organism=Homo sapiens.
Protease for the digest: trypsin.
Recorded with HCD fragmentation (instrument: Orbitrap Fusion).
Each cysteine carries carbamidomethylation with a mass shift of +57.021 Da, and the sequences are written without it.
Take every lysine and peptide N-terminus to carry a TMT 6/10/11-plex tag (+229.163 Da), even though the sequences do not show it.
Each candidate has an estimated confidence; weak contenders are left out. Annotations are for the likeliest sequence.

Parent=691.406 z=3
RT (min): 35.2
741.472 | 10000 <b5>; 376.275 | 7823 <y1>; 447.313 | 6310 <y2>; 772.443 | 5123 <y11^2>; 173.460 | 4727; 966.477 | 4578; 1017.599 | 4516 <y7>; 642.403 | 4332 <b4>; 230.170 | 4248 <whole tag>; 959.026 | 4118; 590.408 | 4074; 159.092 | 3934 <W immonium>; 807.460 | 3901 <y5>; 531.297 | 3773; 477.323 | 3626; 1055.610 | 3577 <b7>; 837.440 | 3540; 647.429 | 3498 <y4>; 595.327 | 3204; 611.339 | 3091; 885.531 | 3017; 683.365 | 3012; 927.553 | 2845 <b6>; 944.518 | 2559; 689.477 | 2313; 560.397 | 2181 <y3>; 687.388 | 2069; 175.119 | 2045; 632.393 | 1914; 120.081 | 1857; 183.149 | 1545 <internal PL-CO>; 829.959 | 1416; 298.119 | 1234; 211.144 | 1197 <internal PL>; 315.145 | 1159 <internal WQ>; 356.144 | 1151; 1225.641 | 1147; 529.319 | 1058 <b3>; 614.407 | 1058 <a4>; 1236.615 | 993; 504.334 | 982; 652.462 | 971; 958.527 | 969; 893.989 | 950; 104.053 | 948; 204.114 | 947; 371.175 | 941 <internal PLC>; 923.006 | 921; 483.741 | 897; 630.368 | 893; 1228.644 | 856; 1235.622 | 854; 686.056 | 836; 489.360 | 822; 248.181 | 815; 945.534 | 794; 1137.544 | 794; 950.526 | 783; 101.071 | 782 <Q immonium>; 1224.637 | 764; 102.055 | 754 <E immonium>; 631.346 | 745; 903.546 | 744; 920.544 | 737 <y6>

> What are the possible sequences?
1) LEGLVWQPLCSLAK: very strong

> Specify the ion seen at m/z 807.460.
That's y5 at m/z 807.460, in other words the last 5 residues (CSLAK), charge 1+.

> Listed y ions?
y1, y2, y3, y4, y5, y6, y7 and y11.

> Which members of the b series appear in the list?
b3, b4, b5, b6 and b7.

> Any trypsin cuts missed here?
None present.